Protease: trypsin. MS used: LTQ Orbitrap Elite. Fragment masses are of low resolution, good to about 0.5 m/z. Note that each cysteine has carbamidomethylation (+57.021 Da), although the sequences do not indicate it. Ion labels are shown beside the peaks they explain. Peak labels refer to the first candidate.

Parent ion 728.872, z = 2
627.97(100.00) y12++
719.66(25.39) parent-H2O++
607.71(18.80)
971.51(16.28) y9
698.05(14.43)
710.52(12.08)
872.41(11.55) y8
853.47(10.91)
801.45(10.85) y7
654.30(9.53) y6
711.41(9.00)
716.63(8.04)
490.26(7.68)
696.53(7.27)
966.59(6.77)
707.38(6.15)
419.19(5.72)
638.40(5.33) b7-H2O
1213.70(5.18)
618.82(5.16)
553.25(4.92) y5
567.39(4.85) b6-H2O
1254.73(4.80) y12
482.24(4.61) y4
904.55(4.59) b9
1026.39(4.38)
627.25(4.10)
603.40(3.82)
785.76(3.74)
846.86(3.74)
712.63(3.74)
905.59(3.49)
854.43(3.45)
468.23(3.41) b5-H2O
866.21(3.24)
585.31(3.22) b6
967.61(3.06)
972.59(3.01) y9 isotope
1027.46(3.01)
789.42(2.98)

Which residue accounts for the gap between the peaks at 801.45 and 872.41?
Observed 70.96, residue mass 71.04, matched to alanine (A).

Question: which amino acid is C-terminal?
That is arginine (R).

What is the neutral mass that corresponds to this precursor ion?
Taking the proton mass 1.00728 off the m/z and then multiplying by 2 gives 1455.729 Da.

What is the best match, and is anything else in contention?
{"TTPSVVAFTADGER(+6.02)": "99%"}

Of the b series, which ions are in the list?
b6 and b9.

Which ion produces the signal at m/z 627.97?
m/z 627.97 = y12++; the last 12 residues (PSVVAFTADGER), charge 2+.

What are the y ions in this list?
y4, y5, y6, y7, y8, y9 and y12.